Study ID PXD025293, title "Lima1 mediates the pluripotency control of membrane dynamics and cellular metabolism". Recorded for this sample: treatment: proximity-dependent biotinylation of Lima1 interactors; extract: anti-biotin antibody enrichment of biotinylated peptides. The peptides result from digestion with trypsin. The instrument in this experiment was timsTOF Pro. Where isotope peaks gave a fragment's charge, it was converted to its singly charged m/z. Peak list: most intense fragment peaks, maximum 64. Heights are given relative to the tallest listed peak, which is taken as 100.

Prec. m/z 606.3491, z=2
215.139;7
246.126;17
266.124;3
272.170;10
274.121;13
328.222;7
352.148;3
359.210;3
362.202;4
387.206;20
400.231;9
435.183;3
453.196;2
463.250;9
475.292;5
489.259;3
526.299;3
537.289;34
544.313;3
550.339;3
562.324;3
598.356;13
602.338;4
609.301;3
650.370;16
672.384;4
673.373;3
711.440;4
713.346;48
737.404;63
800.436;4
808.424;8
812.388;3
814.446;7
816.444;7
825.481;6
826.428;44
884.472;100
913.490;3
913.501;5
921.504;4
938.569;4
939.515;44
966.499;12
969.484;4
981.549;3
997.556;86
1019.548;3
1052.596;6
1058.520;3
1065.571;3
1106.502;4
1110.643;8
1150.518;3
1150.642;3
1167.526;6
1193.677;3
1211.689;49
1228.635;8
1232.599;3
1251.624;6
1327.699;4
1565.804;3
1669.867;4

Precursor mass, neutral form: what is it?
A neutral mass of 1210.684 Da follows from (m/z − 1.00728) × 2.

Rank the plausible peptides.
#1 TIIFSIHQPR: almost certain, 99%

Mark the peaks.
[(884.47, "y7"), (997.56, "y8"), (737.40, "y6"), (1211.69, "prec"), (537.29, "y4"), (650.37, "y5"), (272.17, "y2"), (400.23, "y3"), (1110.64, "y9"), (328.22, "b3"), (215.14, "b2"), (475.29, "b4"), (544.31, "b5-18"), (266.12, "int. HQ"), (562.32, "b5")]